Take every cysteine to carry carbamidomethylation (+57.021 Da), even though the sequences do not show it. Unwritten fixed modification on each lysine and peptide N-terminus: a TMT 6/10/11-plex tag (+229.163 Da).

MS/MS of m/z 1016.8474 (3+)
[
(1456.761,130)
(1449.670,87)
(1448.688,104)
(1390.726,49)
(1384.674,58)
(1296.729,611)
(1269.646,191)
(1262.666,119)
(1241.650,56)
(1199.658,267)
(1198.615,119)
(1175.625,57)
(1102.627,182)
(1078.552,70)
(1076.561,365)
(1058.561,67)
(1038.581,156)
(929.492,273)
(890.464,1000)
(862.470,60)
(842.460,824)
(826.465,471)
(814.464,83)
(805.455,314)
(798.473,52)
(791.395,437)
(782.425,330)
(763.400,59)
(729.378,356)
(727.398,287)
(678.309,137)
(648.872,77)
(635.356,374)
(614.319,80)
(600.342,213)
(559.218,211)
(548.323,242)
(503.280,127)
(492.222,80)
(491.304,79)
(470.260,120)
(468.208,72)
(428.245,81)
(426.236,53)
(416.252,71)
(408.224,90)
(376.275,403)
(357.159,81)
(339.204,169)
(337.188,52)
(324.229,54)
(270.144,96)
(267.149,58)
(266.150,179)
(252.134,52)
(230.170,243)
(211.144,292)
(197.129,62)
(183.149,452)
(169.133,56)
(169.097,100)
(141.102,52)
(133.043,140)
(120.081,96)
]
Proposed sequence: M[Oxidation]DWLVPATCEPIQSVFFFSGDK
Assignment confidence: very strong
PTMs: oxidation on M1
Backbone bonds with an ion: 14 of 21
Protein's organism: Homo sapiens
Measured neutral mass: 3047.520 Da
Residues the ladder does not order: M1-W3, P6-A7, T8-I12
Peak identities:
m/z 376.275: y1+
m/z 491.304: y2+
m/z 548.323: y3+
m/z 635.356: y4+
m/z 782.425: y5+
m/z 929.492: y6+
m/z 1076.561: y7+
m/z 1175.625: y8+
m/z 1262.666: y9+
m/z 1390.726: y10+
m/z 678.309: b3+
m/z 791.395: b4+
m/z 890.464: b5+
m/z 1058.561: b7+
m/z 266.150: y3-NH3++
m/z 727.398: b4-CH4SO+
m/z 826.465: b5-CH4SO+
m/z 1384.674: b10-CH4SO+
m/z 763.400: a4+
m/z 862.470: a5+
m/z 252.134: internal PAT-H2O
m/z 270.144: internal PAT
m/z 339.204: internal PIQ
m/z 426.236: internal PIQS
m/z 559.218: internal PATCE
m/z 120.081: imm. F
m/z 133.043: imm. C(cam)
m/z 230.170: whole tag

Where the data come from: The sample material stems from Homo sapiens. Proteins were proteolysed with trypsin. These are HCD spectra acquired on Orbitrap Exploris 480.